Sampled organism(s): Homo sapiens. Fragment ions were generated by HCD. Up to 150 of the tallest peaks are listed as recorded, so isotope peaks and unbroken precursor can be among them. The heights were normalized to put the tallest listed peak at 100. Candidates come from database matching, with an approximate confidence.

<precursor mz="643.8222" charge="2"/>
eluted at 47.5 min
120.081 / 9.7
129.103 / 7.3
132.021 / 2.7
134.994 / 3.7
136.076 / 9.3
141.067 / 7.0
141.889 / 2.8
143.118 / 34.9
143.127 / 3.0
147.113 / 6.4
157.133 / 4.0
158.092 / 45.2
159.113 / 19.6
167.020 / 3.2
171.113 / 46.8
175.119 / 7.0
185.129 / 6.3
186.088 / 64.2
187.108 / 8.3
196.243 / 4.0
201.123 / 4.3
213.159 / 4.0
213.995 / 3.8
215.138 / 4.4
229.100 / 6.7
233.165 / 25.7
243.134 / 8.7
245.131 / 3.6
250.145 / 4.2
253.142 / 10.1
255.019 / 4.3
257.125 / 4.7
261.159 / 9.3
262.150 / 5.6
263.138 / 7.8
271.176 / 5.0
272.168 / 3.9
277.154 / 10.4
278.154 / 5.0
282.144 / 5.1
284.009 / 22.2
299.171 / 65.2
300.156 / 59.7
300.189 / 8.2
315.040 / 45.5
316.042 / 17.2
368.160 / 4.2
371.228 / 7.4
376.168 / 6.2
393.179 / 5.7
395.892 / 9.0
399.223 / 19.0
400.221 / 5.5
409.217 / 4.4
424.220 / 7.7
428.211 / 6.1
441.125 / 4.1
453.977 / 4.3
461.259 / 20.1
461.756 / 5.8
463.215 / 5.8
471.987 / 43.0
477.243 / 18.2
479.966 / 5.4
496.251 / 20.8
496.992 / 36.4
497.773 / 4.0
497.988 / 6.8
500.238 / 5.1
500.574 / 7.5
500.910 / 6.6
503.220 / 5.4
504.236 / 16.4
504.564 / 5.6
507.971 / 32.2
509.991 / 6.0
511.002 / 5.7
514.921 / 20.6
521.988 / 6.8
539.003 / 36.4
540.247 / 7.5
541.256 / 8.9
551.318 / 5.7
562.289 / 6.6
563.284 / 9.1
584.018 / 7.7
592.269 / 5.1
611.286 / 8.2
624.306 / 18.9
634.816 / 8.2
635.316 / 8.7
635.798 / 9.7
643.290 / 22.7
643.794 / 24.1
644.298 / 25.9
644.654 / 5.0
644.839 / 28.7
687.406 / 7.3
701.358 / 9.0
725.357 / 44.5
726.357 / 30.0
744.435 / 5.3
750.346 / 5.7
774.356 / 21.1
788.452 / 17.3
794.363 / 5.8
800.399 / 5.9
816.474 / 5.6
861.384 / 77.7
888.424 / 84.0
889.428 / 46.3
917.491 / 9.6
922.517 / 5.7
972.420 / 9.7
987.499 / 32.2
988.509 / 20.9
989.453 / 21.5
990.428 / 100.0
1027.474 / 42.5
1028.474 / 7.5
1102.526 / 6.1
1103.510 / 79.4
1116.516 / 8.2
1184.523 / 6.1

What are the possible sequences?
GLEVYTQSFSR [99%]

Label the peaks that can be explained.
120.08: F immonium
136.08: Y immonium
143.12: a2
158.09: y1-NH3
171.11: b2
175.12: y1
262.15: y2
282.14: b3-H2O
300.16: b3
371.23: a4
393.18: int YTQ
399.22: b4
409.22: y3
496.25: y4
562.29: b5
624.31: y5
634.82: p-H2O 2+
635.32: p-NH3 2+
725.36: y6
726.36: y6 iso1
774.36: b7-NH3
861.38: b8-NH3
888.42: y7
889.43: y7 iso1
987.50: y8
988.51: y8 iso1
1116.52: y9

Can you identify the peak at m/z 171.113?
The m/z 171.113 peak is b2, meaning the first 2 residues (GL), charge 1+.

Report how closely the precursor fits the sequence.
That is an error of -0.3 ppm, since the calculated m/z is 643.8224.